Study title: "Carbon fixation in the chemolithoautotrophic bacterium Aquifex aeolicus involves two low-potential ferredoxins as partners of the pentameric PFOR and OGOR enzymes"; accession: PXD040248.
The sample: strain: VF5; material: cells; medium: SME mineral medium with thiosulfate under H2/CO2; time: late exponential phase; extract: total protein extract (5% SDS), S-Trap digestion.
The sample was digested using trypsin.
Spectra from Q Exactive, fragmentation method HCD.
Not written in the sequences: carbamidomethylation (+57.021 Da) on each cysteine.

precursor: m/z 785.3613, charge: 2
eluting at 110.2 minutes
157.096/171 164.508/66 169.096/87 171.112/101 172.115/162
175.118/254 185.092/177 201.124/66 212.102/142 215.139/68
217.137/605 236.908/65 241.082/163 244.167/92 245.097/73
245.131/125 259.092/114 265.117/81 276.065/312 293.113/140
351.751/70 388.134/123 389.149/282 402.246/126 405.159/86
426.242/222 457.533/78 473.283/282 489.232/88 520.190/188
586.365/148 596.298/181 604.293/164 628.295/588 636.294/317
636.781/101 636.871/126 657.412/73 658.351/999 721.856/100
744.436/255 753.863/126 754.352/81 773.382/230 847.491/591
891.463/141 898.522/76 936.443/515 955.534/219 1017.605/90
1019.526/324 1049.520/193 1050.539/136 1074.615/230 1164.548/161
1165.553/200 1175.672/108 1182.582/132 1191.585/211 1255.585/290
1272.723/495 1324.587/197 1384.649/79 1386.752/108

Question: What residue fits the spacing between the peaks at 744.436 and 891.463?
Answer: For a gap of 147.027, the match is methionine (M) with oxidation, with residue mass 147.035.

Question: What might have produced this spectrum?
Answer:
1) EEEYGAM[+15.9949]SAIAGAVR - 99%

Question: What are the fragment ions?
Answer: y1 (175.118); b2-H2O (241.082); b2 (259.092); b3 (388.134); y4 (402.246); y5 (473.283); y6 (586.365); y8 (744.436); y9 (891.463); y11-CH4SO (955.534); y11 (1019.526); y12-NH3 (1165.553); y12 (1182.582)

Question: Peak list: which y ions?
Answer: y1, y4, y5, y6, y8, y9, y11 and y12.

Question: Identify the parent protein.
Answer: Ferredoxin oxidoreductase alpha subunit (forA2, O67229), residues 72 to 86.

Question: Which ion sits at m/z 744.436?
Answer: It is y8 at m/z 744.436: the last 8 residues (SAIAGAVR), charge 1+.

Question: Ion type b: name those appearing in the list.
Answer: b2 and b3.